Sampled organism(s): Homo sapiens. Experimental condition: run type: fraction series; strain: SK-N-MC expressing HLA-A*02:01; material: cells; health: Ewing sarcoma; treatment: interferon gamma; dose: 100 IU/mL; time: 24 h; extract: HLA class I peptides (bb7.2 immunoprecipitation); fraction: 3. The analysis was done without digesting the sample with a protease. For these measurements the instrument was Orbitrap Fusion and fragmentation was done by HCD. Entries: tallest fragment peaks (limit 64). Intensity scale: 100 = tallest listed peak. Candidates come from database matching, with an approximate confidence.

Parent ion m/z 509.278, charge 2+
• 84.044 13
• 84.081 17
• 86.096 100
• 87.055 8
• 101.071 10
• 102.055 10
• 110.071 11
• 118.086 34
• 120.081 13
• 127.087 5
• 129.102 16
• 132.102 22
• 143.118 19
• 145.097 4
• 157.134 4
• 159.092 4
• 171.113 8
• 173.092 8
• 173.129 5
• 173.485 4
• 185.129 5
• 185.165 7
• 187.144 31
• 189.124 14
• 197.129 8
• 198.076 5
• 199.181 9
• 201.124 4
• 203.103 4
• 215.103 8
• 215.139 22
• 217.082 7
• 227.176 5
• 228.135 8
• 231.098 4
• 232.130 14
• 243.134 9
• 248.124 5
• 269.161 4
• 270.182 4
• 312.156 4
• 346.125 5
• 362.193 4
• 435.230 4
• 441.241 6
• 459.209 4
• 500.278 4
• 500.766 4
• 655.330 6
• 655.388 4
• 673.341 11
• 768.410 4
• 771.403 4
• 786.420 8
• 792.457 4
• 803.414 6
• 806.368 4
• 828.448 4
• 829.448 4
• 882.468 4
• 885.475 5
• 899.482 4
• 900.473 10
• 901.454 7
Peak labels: 86.096: immonium L/I; 118.086: y1; 187.144: a2; 215.139: b2; 232.130: y2; 84.044: immonium E-H2O; 673.341: b6; 102.055: immonium E; 900.473: b8; 243.134: int. EI; 199.181: int. LL-CO; 228.135: int. IN; 197.129: b2-H2O; 87.055: immonium N; 786.420: b7; 215.103: y2-NH3; 217.082: int. SE; 803.414: y7; 655.330: b6-H2O; 173.129: int. LS-CO; 227.176: int. LL; 346.125: int. SEE; 459.209: int. LSEE; 768.410: b7-H2O; 500.766: parent-NH3(2+); 201.124: int. LS
Interpretation: TLLSEEINV (0.99)
PTMs: none; Theoretical neutral mass: 1016.5390 Da; Cleavages seen: 4 of 8; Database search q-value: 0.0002; Protein's organism: Homo sapiens; Observed mass: 1016.541 Da; Residues whose order the peaks leave open: T1-L2, L3-E6